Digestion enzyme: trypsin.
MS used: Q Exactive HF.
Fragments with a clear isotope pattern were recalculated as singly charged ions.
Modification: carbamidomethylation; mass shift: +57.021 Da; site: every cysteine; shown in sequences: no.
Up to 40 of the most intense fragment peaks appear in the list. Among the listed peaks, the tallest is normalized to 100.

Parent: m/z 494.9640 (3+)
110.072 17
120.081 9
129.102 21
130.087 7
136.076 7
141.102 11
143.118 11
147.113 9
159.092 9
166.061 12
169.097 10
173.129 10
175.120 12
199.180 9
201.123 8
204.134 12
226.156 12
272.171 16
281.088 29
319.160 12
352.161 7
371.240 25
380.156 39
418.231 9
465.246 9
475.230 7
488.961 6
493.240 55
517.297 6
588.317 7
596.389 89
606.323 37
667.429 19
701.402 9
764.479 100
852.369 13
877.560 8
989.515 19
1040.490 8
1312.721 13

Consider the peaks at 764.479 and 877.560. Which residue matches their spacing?
The difference is 113.081, which corresponds to leucine or isoleucine (L/I), residue mass 113.084.

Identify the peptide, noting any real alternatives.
{"(+27.99)-HDVLLLPAPKPVR": 0.90}

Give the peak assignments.
110.072 (Imm-H) | 141.102 (internal PA-CO) | 166.061 (b_1) | 169.097 (internal PA) | 175.120 (y_1) | 226.156 (internal PK) | 281.088 (b_2) | 352.161 (a_3) | 371.240 (y_3) | 380.156 (b_3) | 465.246 (a_4) | 475.230 (b_4-H2O) | 488.961 (parent-H2O+++) | 493.240 (b_4) | 588.317 (b_5-H2O) | 596.389 (y_5) | 606.323 (b_5) | 667.429 (y_6) | 701.402 (b_6-H2O) | 764.479 (y_7) | 877.560 (y_8)

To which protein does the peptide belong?
Dolichyl-diphosphooligosaccharide--protein glycosyltransferase subunit WBP1 (SMACR_01348, A0A8S8ZQY6), residues 153 to 165.

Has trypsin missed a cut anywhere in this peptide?
Count: 0.

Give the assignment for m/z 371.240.
m/z 371.240 is labelled y_3, which refers to the last 3 residues (PVR), charge 1+.